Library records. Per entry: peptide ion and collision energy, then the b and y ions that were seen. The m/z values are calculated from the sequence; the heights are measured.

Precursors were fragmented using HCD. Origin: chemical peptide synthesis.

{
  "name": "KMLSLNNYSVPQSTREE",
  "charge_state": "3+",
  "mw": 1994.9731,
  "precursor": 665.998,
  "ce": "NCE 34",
  "peaks": [[148.060, 4.0, "y1"], [373.227, 4.0, "b3"], [401.218, 3.0, "b7^2"], [423.701, 70.0, "y7^2"], [433.204, 2.0, "y3"], [460.259, 4.0, "b4"], [473.235, 2.0, "y8^2"], [482.750, 2.0, "b8^2"], [526.266, 2.0, "b9^2"], [534.252, 5.0, "y4"], [573.343, 4.0, "b5"], [621.284, 34.0, "y5"], [687.386, 6.0, "b6"], [749.342, 22.0, "y6"], [801.429, 12.0, "b7"], [846.395, 100.0, "y7"], [945.464, 4.0, "y8"], [964.492, 3.0, "b8"], [1032.496, 6.0, "y9"], [1051.524, 6.0, "b9"], [1150.593, 4.0, "b10"]]
}

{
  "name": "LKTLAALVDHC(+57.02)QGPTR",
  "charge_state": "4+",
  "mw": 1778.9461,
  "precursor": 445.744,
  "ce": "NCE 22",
  "peaks": [[299.700, 4.0, "b6^2"], [356.242, 4.0, "b7^2"], [357.166, 7.0, "y9^3"], [373.219, 5.0, "y3"], [394.861, 12.0, "y10^3"], [418.540, 3.0, "y11^3"], [428.198, 9.0, "y7^2"], [430.241, 6.0, "y4"], [485.712, 35.0, "y8^2"], [527.355, 10.0, "b5"], [535.246, 100.0, "y9^2"], [556.295, 4.0, "y15^3"], [591.788, 43.0, "y10^2"], [598.392, 32.0, "b6"], [611.834, 3.0, "b11^2"], [627.306, 20.0, "y11^2"], [662.825, 3.0, "y12^2"], [711.476, 9.0, "b7"], [718.330, 4.0, "y6"]]
}

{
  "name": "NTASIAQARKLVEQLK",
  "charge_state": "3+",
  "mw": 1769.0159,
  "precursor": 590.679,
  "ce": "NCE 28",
  "peaks": [[147.113, 7.0, "y1"], [216.098, 33.0, "b2"], [260.197, 2.0, "y2"], [287.135, 6.0, "b3"], [374.167, 3.0, "b4"], [388.255, 2.0, "y3"], [457.246, 2.0, "b9^2"], [517.298, 1.0, "y4"], [542.846, 2.0, "y9^2"], [606.875, 5.0, "y10^2"], [616.366, 2.0, "y5"], [642.393, 27.0, "y11^2"], [698.935, 17.0, "y12^2"], [742.451, 79.0, "y13^2"], [777.970, 100.0, "y14^2"], [828.494, 8.0, "y15^2"]]
}

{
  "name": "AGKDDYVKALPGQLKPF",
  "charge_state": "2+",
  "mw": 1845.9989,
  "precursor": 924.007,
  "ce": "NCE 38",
  "peaks": [[129.066, 3.0, "b2"], [166.086, 3.0, "y1"], [257.161, 9.0, "b3"], [263.139, 100.0, "y2"], [372.188, 22.0, "b4"], [391.234, 14.0, "y3"], [474.743, 2.0, "b9^2"], [487.215, 23.0, "b5"], [531.285, 2.0, "b10^2"], [650.278, 21.0, "b6"], [672.351, 2.0, "b13^2"], [749.346, 24.0, "b7"], [786.451, 7.0, "y7"], [877.441, 8.0, "b8"], [948.479, 17.0, "b9"], [970.572, 2.0, "y9"], [1061.563, 25.0, "b10"], [1098.667, 4.0, "y10"], [1215.637, 2.0, "b12"], [1343.695, 3.0, "b13"]]
}

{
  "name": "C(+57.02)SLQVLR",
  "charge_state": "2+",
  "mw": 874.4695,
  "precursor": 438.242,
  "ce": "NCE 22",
  "peaks": [[175.119, 21.0, "y1"], [248.070, 45.0, "b2"], [258.169, 2.0, "y4^2"], [288.203, 31.0, "y2"], [314.711, 7.0, "y5^2"], [358.227, 1.0, "y6^2"], [361.154, 19.0, "b3"], [387.271, 46.0, "y3"], [489.213, 11.0, "b4"], [515.330, 78.0, "y4"], [588.281, 7.0, "b5"], [628.414, 100.0, "y5"], [701.365, 3.0, "b6"], [715.446, 39.0, "y6"]]
}

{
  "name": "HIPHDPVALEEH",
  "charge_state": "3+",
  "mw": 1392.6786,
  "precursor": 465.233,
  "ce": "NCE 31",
  "peaks": [[156.077, 43.0, "y1"], [243.135, 46.0, "b4^2"], [251.150, 31.0, "b2"], [285.119, 15.0, "y2"], [300.648, 100.0, "b5^2"], [348.203, 1.0, "b3"], [349.174, 33.0, "b6^2"], [397.706, 33.0, "y7^2"], [398.709, 15.0, "b7^2"], [414.162, 13.0, "y3"], [434.227, 13.0, "b8^2"], [455.219, 1.0, "y8^2"], [485.262, 6.0, "b4"], [490.769, 3.0, "b9^2"], [523.749, 3.0, "y9^2"], [527.246, 14.0, "y4"], [555.291, 2.0, "b10^2"], [572.275, 6.0, "y10^2"], [598.283, 45.0, "y5"], [600.289, 17.0, "b5"], [697.342, 12.0, "b6"], [794.404, 20.0, "y7"], [796.410, 2.0, "b7"], [867.447, 2.0, "b8"], [909.431, 2.0, "y8"]]
}

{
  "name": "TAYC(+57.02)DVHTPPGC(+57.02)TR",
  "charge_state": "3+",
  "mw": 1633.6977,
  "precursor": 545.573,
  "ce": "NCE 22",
  "peaks": [[173.092, 23.0, "b2"], [336.155, 3.0, "b3"], [344.166, 12.0, "y6^2"], [394.690, 1.0, "y7^2"], [424.174, 1.0, "b7^2"], [463.219, 2.0, "y8^2"], [474.698, 4.0, "b8^2"], [512.753, 5.0, "y9^2"], [570.267, 3.0, "y10^2"], [590.271, 3.0, "y5"], [650.282, 23.0, "y11^2"], [687.324, 12.0, "y6"], [731.814, 100.0, "y12^2"], [767.332, 10.0, "y13^2"], [788.372, 2.0, "y7"], [948.388, 2.0, "b8"]]
}

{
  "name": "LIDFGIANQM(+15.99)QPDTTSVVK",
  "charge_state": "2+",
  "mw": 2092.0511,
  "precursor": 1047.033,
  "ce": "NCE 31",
  "peaks": [[147.113, 13.0, "y1"], [227.175, 17.0, "b2"], [246.181, 22.0, "y2"], [342.202, 40.0, "b3"], [345.250, 7.0, "y3"], [432.282, 17.0, "y4"], [489.271, 3.0, "b4"], [533.329, 14.0, "y5"], [546.292, 42.0, "b5"], [625.308, 3.0, "y11^2"], [634.377, 23.0, "y6"], [659.376, 7.0, "b6"], [682.330, 7.0, "y12^2"], [717.848, 2.0, "y13^2"], [730.413, 3.0, "b7"], [749.404, 6.0, "y7"], [844.456, 5.0, "b8"], [846.457, 100.0, "y8"], [972.515, 3.0, "b9"], [974.515, 17.0, "y9"], [1121.551, 22.0, "y10"], [1247.609, 3.0, "b11"], [1249.609, 10.0, "y11"], [1363.652, 24.0, "y12"], [1434.689, 36.0, "y13"], [1547.773, 3.0, "y14"], [1604.795, 9.0, "y15"]]
}

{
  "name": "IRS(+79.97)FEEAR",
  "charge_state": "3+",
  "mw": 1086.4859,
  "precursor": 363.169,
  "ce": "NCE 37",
  "peaks": [[175.119, 100.0, "y1"], [246.156, 69.0, "y2"], [270.192, 38.0, "b2"], [375.199, 52.0, "y3"], [437.191, 3.0, "b3"], [504.241, 11.0, "y4"], [651.310, 3.0, "y5"]]
}

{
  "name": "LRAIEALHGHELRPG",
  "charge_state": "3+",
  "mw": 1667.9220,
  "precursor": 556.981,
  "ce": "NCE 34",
  "peaks": [[173.092, 26.0, "y2"], [270.192, 6.0, "b2"], [292.182, 2.0, "b5^2"], [327.700, 2.0, "b6^2"], [329.193, 6.0, "y3"], [354.693, 27.0, "y6^2"], [383.204, 36.0, "y7^2"], [442.277, 38.0, "y4"], [451.733, 56.0, "y8^2"], [452.772, 17.0, "b8^2"], [454.314, 4.0, "b4"], [481.283, 16.0, "b9^2"], [508.275, 6.0, "y9^2"], [543.794, 7.0, "y10^2"], [549.812, 7.0, "b10^2"], [571.320, 41.0, "y5"], [583.356, 22.0, "b5"], [608.315, 4.0, "y11^2"], [614.333, 22.0, "b11^2"], [654.393, 48.0, "b6"], [664.857, 2.0, "y12^2"], [670.875, 3.0, "b12^2"], [700.376, 13.0, "y13^2"], [708.379, 44.0, "y6"], [748.926, 2.0, "b13^2"], [765.400, 100.0, "y7"], [767.477, 85.0, "b7"], [902.459, 23.0, "y8"], [904.536, 17.0, "b8"], [961.558, 10.0, "b9"], [1015.543, 4.0, "y9"]]
}

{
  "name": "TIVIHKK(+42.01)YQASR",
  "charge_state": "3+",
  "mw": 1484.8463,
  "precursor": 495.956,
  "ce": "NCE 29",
  "peaks": [[175.119, 2.0, "y1"], [215.139, 21.0, "b2"], [262.151, 1.0, "y2"], [314.207, 4.0, "b3"], [333.188, 3.0, "y3"], [461.247, 4.0, "y4"], [461.759, 9.0, "y7^2"], [530.288, 60.0, "y8^2"], [586.830, 31.0, "y9^2"], [624.310, 10.0, "y5"], [636.365, 100.0, "y10^2"], [692.907, 8.0, "y11^2"], [794.416, 13.0, "y6"], [922.510, 15.0, "y7"], [1059.569, 4.0, "y8"]]
}